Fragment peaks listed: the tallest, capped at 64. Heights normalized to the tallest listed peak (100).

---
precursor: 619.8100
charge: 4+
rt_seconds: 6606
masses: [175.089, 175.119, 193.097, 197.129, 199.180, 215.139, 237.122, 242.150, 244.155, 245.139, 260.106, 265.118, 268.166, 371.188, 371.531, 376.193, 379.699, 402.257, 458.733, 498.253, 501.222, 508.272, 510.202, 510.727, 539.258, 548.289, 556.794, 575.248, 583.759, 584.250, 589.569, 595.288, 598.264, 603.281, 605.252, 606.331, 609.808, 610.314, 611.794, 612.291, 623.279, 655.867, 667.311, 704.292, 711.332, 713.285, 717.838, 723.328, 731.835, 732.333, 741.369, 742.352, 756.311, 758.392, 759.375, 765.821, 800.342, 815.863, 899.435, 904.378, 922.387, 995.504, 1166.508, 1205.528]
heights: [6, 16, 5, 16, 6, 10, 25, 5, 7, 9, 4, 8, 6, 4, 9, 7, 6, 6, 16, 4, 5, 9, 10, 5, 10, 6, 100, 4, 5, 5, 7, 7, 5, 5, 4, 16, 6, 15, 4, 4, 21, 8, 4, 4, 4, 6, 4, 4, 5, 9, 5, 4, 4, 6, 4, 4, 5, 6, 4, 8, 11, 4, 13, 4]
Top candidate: NEEHIPDSPFVVPVASPSGDARR
Confidence: 99%
Not ruled out: none close
Mass error: -1.4 ppm
Bonds covered: 10 of 22
From protein: Filamin-A (FLNA, P21333)
Species: Homo sapiens
Measured neutral mass: 2475.211 Da
Assigned peaks: 556.794: y11 2+; 623.279: b5; 197.129: internal-VP; 606.331: y12 2+; 458.733: y9 2+; 175.119: y1; 1166.508: b10; 922.387: b8; 508.272: y10 2+; 371.531: y11 3+; 904.378: b8-H2O; 655.867: y13 2+; 595.288: a5; 379.699: y7 2+; 402.257: y3; 758.392: y7; 268.166: internal-PVA; 583.759: b10 2+; 741.369: y7-NH3; 501.222: b9-H2O 2+; 575.248: b10-NH3 2+; 899.435: y9-NH3; 371.188: y7-NH3 2+

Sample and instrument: Taxonomy: Homo sapiens. Recorded for this sample: material: saphenous vein tissue; clinical group: normal saphenous vein; extract: 4 M guanidine hydrochloride extract. MS/MS fragmentation: HCD.